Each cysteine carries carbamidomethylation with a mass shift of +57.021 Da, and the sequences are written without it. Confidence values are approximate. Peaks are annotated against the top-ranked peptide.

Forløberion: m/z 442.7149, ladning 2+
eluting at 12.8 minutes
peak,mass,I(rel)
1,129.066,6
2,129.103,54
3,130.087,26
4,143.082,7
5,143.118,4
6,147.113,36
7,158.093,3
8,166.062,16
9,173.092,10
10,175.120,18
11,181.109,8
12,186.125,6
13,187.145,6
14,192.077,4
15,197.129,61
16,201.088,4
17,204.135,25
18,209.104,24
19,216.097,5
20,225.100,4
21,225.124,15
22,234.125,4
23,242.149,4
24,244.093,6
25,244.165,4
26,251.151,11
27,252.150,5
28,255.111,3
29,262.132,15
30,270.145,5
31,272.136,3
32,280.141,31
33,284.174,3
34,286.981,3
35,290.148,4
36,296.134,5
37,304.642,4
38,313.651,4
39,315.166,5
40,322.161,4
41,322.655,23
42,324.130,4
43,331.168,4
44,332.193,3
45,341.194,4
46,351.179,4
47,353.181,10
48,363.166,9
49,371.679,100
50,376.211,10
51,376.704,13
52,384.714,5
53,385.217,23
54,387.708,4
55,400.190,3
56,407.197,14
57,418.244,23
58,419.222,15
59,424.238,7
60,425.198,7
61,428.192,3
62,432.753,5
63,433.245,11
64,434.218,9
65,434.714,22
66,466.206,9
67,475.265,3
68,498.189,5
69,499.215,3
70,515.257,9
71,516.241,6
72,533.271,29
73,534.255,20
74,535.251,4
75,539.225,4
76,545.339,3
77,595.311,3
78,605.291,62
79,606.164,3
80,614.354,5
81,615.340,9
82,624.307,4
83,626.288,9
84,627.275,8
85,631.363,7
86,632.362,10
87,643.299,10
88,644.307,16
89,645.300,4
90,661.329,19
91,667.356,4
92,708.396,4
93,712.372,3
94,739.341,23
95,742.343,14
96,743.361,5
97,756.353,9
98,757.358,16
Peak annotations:
147.113	y1
204.135	y2
332.193	y3
419.222	y4
534.255	y5
605.291	y6
742.343	y7
371.679	y7^2+
407.197	y8^2+
143.082	b2
280.141	b3
351.179	b4
466.206	b5
129.103	y1-H2O
130.087	y1-NH3
186.125	y2-H2O
315.166	y3-NH3
516.241	y5-H2O
363.166	y7-NH3^2+
262.132	b3-H2O
324.130	HAD internal
Match: AAHADSQGK
Certainty: almost certain, 99%
Other candidates: none found
Modified residues: none | Elemental formula: C35H57N13O14 | Monoisotopic mass: 883.4148 Da | Mass error: +0.5 ppm | Explained intensity: 41% | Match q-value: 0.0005 | From protein: Thyroxine-binding globulin (LOC127375470, A0A8P4KNY5) | Specificity: one end was not made by the enzyme | Order not shown by the fragments: none

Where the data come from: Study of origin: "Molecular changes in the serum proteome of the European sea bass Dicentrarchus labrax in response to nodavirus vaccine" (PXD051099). Taxon: Dicentrarchus labrax. Recorded for this sample: material: blood serum. Proteolytic enzyme: trypsin. Tandem mass spectra were obtained on Orbitrap Exploris 480.